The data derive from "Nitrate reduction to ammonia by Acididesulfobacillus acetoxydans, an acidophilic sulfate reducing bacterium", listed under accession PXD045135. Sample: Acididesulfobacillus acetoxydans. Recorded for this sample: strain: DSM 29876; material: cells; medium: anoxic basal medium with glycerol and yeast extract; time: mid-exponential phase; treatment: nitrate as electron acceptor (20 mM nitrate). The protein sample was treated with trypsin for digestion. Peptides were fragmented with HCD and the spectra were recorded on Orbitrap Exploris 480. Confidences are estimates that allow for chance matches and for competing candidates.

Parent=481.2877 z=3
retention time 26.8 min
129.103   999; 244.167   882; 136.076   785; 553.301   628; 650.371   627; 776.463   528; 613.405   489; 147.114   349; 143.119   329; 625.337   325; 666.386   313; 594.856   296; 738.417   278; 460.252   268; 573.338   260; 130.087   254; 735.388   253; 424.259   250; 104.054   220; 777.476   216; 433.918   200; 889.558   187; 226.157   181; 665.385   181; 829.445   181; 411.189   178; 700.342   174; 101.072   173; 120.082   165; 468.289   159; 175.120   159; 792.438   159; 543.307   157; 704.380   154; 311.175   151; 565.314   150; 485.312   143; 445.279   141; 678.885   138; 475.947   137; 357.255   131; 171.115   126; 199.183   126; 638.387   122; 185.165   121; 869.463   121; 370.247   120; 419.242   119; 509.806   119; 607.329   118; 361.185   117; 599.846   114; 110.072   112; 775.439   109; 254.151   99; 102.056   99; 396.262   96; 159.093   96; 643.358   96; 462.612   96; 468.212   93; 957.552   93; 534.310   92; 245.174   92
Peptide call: GLT[Dehydrated]GLEIYKQLPK
ID confidence: 90%
PTMs: dehydration on T3 | Elemental formula: C68H112N16O18 | Precursor mass error: +5.0 ppm | Intensity explained: 61% | Bonds covered: 11 of 12 | Precursor neutral mass: 1440.841 Da
Annotation:
| m/z | ion |
|---|---|
| 129.103 | y1-H2O |
| 244.167 | y2 |
| 136.076 | Y immonium |
| 553.301 | b6 |
| 776.463 | y6 |
| 613.405 | y5 |
| 147.114 | y1 |
| 143.119 | a2 |
| 666.386 | b7 |
| 594.856 | y10++ |
| 130.087 | y1-NH3 |
| 424.259 | b5 |
| 889.558 | y7 |
| 226.157 | a3 |
| 829.445 | b8 |
| 101.072 | Q immonium |
| 468.289 | y4-NH3 |
| 543.307 | b10++ |
| 311.175 | b4 |
| 485.312 | y4 |
| 445.279 | y7++ |
| 357.255 | y3 |
| 171.115 | b2 |
| 638.387 | a7 |
| 370.247 | internal KQL |
| 509.806 | y8++ |
| 599.846 | b11++ |
| 254.151 | b3 |
| 102.056 | E immonium |
| 396.262 | a5 |
| 957.552 | b9 |
| 534.310 | b10-H2O++ |